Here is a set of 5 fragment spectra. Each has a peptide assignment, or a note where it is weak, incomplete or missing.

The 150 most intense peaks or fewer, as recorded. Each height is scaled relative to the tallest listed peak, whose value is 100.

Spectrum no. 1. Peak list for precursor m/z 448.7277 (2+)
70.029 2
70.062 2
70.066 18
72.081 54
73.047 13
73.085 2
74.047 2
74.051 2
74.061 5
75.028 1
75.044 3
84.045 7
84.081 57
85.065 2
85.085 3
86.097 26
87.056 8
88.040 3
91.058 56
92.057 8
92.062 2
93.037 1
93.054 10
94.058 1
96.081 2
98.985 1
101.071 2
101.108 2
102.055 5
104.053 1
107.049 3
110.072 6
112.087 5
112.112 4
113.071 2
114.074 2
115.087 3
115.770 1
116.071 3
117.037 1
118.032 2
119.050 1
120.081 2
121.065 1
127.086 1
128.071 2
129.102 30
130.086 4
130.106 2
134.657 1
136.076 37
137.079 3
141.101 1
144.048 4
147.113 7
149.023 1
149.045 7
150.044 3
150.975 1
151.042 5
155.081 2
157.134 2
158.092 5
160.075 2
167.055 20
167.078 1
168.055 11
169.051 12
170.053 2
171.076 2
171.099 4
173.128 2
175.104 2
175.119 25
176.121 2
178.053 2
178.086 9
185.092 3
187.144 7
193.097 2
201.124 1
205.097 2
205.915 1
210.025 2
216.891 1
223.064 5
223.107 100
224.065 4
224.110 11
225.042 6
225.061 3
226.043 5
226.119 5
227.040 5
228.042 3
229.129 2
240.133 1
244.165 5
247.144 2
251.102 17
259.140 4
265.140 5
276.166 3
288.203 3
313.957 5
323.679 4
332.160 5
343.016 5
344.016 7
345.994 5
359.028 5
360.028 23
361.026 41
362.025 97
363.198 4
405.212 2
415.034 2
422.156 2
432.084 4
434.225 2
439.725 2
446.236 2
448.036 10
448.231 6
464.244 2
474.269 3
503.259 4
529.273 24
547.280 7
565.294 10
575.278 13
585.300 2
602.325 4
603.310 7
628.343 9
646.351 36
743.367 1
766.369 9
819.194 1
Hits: no peptide assigned

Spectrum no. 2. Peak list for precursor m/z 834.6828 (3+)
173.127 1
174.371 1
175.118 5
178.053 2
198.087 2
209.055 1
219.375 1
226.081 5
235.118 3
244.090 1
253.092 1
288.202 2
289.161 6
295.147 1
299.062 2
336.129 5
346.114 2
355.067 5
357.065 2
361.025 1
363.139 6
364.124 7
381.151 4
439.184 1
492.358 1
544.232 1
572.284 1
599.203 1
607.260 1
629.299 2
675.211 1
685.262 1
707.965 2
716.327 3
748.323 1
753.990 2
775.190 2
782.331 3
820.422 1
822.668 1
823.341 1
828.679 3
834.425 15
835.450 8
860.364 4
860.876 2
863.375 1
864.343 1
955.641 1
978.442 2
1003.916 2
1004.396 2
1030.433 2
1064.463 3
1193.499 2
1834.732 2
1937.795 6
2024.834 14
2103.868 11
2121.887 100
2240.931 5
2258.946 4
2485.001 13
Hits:
  QDHPSSMGVYGQESGGFSGPGENR, carrying a sodium ion in place of a proton (+21.982 Da) at an undetermined site, very likely
Interpreted peaks:
m/z 175.118: y(1)
m/z 226.081: b(2)-18
m/z 235.118: internal HP
m/z 244.090: b(2)
m/z 253.092: internal DH
m/z 289.161: y(2)
m/z 363.139: b(3)-18
m/z 364.124: b(3)-17
m/z 381.151: b(3)
m/z 572.284: y(5)
m/z 629.299: y(6)
m/z 707.965: y(21)^3+
m/z 716.327: y(7)
m/z 782.331: y(15)^2+
m/z 823.341: y(16)-17^2+
m/z 828.679: prec-18^3+
m/z 860.364: y(17)^2+
m/z 1003.916: y(20)-18^2+
m/z 1004.396: y(20)-17^2+
m/z 1064.463: y(11)
m/z 1937.795: y(19)
m/z 2024.834: y(20)
m/z 2103.868: y(21)-18
m/z 2121.887: y(21)
m/z 2240.931: y(22)-18
m/z 2258.946: y(22)

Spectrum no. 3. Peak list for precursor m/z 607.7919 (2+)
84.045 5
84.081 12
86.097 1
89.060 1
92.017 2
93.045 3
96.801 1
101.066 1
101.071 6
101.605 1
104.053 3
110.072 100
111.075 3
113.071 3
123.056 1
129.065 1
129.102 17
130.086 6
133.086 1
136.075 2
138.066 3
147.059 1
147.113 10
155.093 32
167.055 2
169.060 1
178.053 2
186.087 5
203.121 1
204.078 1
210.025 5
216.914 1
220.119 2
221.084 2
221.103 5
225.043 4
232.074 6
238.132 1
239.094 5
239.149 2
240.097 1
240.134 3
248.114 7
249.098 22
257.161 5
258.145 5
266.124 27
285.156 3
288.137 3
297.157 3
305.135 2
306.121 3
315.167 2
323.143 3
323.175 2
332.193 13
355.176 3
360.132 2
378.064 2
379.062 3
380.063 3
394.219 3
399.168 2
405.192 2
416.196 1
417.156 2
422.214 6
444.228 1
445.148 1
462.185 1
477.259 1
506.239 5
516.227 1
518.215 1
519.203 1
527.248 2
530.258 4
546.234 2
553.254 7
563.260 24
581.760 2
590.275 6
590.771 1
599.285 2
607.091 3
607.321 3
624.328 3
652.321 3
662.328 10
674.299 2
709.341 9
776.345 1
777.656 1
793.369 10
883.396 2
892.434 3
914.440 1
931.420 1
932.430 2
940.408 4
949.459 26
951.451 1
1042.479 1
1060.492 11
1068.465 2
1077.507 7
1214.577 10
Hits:
  QHKELWAHK + a calcium ion in place of two protons (+37.947 Da) (site open), likely
  HQKELWAHK plus a calcium ion in place of two protons (+37.947 Da), site not determined, long shot
The peaks leave doubt about the order of one residue pair.
Interpreted peaks for the first candidate:
m/z 84.045: imm Q-17
m/z 84.081: imm K-17
m/z 86.097: imm L/I
m/z 101.071: a(1)
m/z 110.072: imm H
m/z 111.075: imm H iso1
m/z 129.102: y(1)-18
m/z 130.086: y(1)-17
m/z 147.113: y(1)
m/z 238.132: a(2)
m/z 248.114: b(2)-18
m/z 249.098: b(2)-17
m/z 266.124: b(2)
m/z 394.219: b(3)
m/z 546.234: internal HKE[+37.9469]L
m/z 599.285: prec-17^2+
m/z 674.299: b(5)
m/z 931.420: b(7)
m/z 932.430: y(7)-17
m/z 949.459: y(7)
m/z 1068.465: b(8)
m/z 1214.577: prec

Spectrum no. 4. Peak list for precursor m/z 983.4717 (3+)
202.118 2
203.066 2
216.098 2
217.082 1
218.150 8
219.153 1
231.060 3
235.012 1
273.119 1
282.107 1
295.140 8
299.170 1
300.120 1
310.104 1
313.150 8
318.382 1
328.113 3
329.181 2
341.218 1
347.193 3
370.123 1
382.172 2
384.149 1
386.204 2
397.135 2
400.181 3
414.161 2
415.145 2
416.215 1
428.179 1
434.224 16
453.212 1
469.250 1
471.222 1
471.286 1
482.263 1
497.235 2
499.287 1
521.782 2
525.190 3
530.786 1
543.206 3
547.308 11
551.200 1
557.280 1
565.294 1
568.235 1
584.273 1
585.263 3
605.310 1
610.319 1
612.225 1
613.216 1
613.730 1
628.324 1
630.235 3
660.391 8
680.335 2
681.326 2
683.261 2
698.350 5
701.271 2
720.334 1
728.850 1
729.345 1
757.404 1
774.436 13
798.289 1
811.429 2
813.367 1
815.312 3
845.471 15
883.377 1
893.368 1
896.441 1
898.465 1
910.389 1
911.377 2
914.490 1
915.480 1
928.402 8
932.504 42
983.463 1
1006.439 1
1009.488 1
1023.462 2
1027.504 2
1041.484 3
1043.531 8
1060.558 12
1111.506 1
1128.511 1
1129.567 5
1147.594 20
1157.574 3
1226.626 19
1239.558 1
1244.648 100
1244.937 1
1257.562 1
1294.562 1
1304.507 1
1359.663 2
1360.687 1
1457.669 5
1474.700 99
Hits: no peptide assigned

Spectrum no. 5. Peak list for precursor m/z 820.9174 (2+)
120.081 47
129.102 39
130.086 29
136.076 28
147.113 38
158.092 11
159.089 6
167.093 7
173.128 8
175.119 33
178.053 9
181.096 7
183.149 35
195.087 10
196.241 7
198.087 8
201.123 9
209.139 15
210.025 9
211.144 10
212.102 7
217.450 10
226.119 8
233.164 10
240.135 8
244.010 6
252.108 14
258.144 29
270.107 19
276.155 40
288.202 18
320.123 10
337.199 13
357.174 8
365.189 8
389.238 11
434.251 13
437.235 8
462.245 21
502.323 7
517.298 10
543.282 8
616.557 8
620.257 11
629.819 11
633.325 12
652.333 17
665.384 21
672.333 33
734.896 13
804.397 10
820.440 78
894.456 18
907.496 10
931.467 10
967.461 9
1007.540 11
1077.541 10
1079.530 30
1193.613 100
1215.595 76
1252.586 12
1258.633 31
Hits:
  GDPIGGHINN[+0.9840]YLLEK, likely
  GDPIGGHIN[+0.9840]NYLLEK, long shot
These differ only in where the modification sits.
Interpreted peaks for the first candidate:
m/z 129.102: y(1)-18
m/z 130.086: y(1)-17
m/z 136.076: imm Y
m/z 147.113: y(1)
m/z 252.108: internal GGH
m/z 258.144: y(2)-18
m/z 270.107: b(3)
m/z 276.155: y(2)
m/z 365.189: b(8)-18^2+
m/z 389.238: y(3)
m/z 462.245: internal PIGGH
m/z 502.323: y(4)
m/z 629.819: y(11)^2+
m/z 665.384: y(5)
m/z 734.896: y(13)^2+
m/z 894.456: y(7)
m/z 1007.540: y(8)
m/z 1252.586: b(12)
m/z 1258.633: y(11)

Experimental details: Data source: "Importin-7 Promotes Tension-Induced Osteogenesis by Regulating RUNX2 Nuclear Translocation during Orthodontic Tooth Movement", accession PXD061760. The sample under study is from Rattus norvegicus. Cleavage enzyme: trypsin. These spectra were measured on Q Exactive. Charge deconvolution was applied to those fragments whose charge was readable.